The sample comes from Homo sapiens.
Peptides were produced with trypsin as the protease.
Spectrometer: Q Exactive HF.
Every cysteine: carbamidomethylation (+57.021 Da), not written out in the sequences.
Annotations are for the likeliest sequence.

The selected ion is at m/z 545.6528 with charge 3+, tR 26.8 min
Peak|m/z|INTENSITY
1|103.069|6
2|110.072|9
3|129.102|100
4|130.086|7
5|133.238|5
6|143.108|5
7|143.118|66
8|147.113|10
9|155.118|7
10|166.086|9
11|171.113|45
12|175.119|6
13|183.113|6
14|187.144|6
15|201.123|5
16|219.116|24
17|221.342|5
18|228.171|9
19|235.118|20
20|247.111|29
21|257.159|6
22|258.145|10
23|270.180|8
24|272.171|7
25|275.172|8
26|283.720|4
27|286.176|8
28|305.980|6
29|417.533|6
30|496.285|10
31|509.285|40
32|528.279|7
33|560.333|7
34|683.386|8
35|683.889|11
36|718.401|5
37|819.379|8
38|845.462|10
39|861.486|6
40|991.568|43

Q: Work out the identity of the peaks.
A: {"imm(H)": 110.072, "y(1)-H2O": 129.102, "y(1)-NH3": 130.086, "a(2)": 143.118, "y(1)": 147.113, "b(2)": 171.113, "int SI-H2O": 183.113, "int SI": 201.123, "int VM(ox)-CO": 219.116, "int VK": 228.171, "int PH": 235.118, "int VM(ox)": 247.111, "y(2)-H2O": 257.159, "y(2)-NH3": 258.145, "b(3)": 270.180, "y(2)": 275.172, "y(9)++": 496.285, "y(4)": 509.285, "y(10)++": 560.333, "y(12)++": 683.386, "y(12)++ isotope": 683.889, "y(9)": 991.568}

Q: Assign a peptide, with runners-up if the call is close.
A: GLVM(ox)VKPGSIKPHQK [very high]

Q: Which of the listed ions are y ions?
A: y1, y2, y4, y9, y10 and y12.

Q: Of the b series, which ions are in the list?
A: b2 and b3.

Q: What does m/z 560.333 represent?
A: Identity of m/z 560.333: y(10)++ - the last 10 residues (KPGSIKPHQK), charge 2+.

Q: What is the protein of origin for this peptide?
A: Elongation factor Tu, mitochondrial (TUFM, P49411), residues 340 to 354.